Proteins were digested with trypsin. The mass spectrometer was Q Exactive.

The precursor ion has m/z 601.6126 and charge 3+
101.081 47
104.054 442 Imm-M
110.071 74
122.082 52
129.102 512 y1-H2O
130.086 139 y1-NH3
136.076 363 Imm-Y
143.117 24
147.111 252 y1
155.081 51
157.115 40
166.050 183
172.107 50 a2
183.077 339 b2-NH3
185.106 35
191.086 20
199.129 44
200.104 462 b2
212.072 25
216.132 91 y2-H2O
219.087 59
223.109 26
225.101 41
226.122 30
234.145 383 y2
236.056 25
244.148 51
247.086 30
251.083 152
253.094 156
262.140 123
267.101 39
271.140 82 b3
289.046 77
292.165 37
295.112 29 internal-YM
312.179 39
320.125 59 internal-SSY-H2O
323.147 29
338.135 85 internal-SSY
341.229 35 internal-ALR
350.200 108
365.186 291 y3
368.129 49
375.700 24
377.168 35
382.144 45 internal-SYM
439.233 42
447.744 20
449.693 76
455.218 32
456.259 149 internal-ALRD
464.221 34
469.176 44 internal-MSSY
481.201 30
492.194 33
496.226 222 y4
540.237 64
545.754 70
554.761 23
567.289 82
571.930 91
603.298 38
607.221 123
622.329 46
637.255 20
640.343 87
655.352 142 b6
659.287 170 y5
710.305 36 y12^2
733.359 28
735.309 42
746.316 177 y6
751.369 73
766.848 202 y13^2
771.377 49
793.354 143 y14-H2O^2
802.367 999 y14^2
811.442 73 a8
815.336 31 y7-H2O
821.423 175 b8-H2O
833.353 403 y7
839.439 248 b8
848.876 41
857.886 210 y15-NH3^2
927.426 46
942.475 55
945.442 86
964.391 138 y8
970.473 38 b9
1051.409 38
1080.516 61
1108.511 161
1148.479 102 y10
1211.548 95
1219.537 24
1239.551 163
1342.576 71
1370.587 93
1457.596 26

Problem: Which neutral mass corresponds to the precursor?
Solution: 1801.816 Da = 3 × (m/z − 1.00728).

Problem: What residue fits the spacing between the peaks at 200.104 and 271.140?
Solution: The gap comes to 71.036. The residue that fits is alanine (A), residue mass 71.037.

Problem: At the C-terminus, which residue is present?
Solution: K = lysine.

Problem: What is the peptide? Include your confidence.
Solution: AQALRDPSMSSYMMSK
Estimated probability: 0.99

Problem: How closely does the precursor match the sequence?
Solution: The computed m/z is 601.6126; the error is therefore -0.1 ppm.